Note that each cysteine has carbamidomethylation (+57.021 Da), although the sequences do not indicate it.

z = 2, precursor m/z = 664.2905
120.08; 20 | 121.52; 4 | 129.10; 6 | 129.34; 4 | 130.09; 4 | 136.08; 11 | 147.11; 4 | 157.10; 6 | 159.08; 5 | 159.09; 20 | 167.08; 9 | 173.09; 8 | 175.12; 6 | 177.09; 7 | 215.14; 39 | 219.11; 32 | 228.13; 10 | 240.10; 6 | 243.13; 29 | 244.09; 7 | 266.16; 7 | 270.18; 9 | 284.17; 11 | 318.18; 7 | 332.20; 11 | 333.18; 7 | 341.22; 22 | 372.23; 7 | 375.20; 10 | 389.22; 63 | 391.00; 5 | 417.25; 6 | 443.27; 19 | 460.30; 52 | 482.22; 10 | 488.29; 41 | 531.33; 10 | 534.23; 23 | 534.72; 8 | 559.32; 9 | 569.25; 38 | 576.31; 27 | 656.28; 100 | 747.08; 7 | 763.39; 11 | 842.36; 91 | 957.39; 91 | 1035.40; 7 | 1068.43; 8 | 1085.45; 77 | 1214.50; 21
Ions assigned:
y1 +R	175.12
y3 +CF	482.22
y4 +S	569.25
y5 +S	656.28
y6 +W	842.36
y7 +D	957.39
y8 +Q	1085.45
y9 +E	1214.50
b2 +LE	243.13
y8-NH3	1068.43
y8-H2O++	534.23
a2	215.14
QD internal	244.09
immonium F	120.08
immonium W	159.09
ID: LEQDWSSCFR - confident
Calculated monoisotopic mass: 1326.5663 Da
Precursor mass error: +0.1 ppm
Backbone bonds with an ion: 8 of 9
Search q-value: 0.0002
Measured neutral mass: 1326.566 Da

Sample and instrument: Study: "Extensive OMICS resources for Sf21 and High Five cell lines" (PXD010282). The study covers Spodoptera frugiperda and Trichoplusia ni. Digestion enzyme: trypsin. Fragment peaks have been charge-reduced to 1+ wherever their charge could be determined.